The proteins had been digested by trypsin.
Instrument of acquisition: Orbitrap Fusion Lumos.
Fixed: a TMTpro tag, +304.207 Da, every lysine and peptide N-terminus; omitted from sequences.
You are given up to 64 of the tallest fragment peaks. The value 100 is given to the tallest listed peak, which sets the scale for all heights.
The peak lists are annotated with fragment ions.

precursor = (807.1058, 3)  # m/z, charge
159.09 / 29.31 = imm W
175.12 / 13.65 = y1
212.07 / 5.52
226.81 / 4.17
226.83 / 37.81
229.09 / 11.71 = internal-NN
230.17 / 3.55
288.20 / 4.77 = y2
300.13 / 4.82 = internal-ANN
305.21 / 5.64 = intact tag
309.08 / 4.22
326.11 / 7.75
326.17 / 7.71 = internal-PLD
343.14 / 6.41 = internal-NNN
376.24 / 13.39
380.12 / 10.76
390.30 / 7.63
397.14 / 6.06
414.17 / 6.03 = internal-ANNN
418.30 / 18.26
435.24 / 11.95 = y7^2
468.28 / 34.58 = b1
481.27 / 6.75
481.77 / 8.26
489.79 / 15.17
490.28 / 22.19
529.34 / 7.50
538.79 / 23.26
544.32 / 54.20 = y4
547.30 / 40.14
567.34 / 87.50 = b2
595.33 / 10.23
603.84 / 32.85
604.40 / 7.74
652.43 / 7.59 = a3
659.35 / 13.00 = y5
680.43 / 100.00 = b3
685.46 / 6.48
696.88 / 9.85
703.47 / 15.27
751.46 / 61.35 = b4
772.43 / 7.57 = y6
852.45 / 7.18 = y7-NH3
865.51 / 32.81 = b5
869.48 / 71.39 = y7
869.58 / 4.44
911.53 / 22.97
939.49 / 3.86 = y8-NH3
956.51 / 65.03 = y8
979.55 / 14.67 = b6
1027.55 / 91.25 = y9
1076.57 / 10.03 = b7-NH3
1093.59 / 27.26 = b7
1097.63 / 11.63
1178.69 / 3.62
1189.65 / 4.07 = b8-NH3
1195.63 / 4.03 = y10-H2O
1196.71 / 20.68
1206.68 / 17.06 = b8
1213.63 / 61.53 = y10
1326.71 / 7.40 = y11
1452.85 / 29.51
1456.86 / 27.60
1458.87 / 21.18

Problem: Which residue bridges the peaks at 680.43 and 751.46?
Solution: gap=71.03; residue=alanine (A); residue mass=71.04

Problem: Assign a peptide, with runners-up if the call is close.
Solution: YVIANNNLWASPLDQQLR
Certainty: almost certain, 99%

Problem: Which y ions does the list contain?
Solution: y1, y2, y4, y5, y6, y7, y8, y9, y10 and y11.

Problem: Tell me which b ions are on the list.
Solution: b1, b2, b3, b4, b5, b6, b7 and b8.